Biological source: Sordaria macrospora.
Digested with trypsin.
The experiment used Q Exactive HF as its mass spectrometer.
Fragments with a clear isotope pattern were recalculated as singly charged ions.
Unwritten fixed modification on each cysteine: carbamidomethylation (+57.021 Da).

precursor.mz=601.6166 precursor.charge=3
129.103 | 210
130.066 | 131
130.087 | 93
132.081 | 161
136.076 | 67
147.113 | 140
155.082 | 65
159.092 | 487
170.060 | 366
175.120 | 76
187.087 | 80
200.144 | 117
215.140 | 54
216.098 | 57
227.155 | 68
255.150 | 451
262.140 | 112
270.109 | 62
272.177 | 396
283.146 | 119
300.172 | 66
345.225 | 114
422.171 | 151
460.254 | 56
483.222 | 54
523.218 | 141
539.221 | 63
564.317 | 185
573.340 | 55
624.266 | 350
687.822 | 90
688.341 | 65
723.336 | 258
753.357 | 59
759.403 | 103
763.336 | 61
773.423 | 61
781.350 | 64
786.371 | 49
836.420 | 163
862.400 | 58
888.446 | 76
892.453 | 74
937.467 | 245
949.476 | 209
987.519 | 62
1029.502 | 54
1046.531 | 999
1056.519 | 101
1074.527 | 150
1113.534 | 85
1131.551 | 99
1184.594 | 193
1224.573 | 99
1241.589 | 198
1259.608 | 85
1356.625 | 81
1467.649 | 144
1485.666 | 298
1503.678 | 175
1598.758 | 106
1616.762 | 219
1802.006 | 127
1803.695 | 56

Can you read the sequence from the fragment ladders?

Precursor m/z = 601.6166, charge = 3+, neutral mass = 1801.828 Da.

y series, C-terminal end first, starting from the mass of water plus a proton (19.018):
y1 147.113: +128.095 = K
y2 262.140: +115.027 = D
y3 422.171: +160.031 = C(+57.02)
y4 523.218: +101.047 = T
y5 624.266: +101.048 = T
y6 723.336: +99.070 = V
y7 836.420: +113.084 = L/I
y8 937.467: +101.047 = T
y9 1074.527: +137.060 = H
y10 1131.551: +57.024 = G
y11 1259.608: +128.057 = Q
y13 1503.678: +244.070 = possibly D + E, or M(+15.99) + P (order not shown)
y14 1616.762: +113.084 = L/I
Mass difference, last y ion to MH+: 186.07 = W

Putting the steps together: WL{244.070}QGHTLVTTCDK. This is not a full sequence. Any L could be I.

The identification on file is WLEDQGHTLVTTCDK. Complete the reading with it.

244.070: ED, 244.070 by calculation
Whole peptide: calculated 1801.830 Da, measured 1801.828.

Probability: 0.99
Explained peaks:
129.10 → y1-H2O
130.09 → y1-NH3
147.11 → y1
159.09 → immonium W
215.14 → int(TL)
262.14 → y2
272.18 → a2
300.17 → b2
422.17 → y3
523.22 → y4
624.27 → y5
687.82 → y12++
723.34 → y6
836.42 → y7
937.47 → y8
1056.52 → y9-H2O
1074.53 → y9
1113.53 → y10-H2O
1131.55 → y10
1241.59 → y11-H2O
1259.61 → y11
1356.63 → y12-H2O
1485.67 → y13-H2O
1503.68 → y13
1598.76 → y14-H2O
1616.76 → y14